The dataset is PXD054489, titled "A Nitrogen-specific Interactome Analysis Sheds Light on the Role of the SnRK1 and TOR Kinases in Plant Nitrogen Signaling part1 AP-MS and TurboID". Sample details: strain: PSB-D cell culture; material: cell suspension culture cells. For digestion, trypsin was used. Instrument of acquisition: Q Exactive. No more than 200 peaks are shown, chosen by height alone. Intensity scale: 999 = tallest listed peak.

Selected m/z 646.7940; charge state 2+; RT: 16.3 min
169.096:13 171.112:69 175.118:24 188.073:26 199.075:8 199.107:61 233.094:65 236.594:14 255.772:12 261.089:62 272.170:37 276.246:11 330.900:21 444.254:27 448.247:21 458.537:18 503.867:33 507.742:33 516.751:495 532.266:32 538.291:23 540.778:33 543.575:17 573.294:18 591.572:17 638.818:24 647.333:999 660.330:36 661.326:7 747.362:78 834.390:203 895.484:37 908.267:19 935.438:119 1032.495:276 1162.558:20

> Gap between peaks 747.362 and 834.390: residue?
It works out to 87.028, which fits serine (S) (residue mass 87.032).

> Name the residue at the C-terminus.
Arginine, written R.

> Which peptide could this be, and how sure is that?
MEPTSSSEATPR (firm)

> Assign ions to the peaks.
171.11: int(PT-CO), 175.12: y1, 199.11: int(PT), 233.09: a2, 261.09: b2, 272.17: y2, 444.25: y4, 507.74: y10-H2O++, 516.75: y10++, 573.29: y5, 660.33: y6, 747.36: y7, 834.39: y8, 935.44: y9, 1032.50: y10

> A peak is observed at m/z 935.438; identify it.
The signal at m/z 935.438 corresponds to y9, namely the last 9 residues (TSSSEATPR), charge 1+.

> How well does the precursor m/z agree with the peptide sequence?
m/z (calc) = 646.7930; error = +1.6 ppm.